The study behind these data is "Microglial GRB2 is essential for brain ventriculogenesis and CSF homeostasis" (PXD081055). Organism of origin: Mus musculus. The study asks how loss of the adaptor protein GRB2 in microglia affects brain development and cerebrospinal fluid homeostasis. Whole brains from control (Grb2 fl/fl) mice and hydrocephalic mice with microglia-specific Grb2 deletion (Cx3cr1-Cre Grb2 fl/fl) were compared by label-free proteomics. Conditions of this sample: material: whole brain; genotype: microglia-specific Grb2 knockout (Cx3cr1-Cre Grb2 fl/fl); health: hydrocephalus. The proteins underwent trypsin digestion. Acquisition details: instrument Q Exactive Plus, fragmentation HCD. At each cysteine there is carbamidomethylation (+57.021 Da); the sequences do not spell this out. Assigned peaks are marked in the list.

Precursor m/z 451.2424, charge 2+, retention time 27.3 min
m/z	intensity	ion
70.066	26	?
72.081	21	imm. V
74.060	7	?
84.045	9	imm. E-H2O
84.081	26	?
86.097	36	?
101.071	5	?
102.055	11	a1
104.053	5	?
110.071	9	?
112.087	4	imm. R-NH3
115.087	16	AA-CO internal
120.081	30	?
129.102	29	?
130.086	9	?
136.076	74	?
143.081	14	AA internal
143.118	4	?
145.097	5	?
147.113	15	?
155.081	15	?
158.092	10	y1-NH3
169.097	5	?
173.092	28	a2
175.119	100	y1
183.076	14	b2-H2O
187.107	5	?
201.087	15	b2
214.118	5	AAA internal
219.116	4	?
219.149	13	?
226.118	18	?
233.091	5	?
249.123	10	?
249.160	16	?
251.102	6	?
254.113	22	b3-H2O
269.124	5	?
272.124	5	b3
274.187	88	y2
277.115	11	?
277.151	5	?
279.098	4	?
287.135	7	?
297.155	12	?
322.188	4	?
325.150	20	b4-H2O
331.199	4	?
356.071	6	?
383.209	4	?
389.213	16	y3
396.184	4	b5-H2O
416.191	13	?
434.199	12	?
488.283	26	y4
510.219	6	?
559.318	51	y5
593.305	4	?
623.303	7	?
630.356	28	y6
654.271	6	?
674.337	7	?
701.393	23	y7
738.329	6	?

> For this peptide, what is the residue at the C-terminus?
Arginine (R)

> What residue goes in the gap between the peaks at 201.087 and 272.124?
The two peaks differ by 71.037; this matches alanine (A), residue mass 71.037.

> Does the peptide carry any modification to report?
No modification to report.

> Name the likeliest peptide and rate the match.
1. EAAAAVDVR | near certain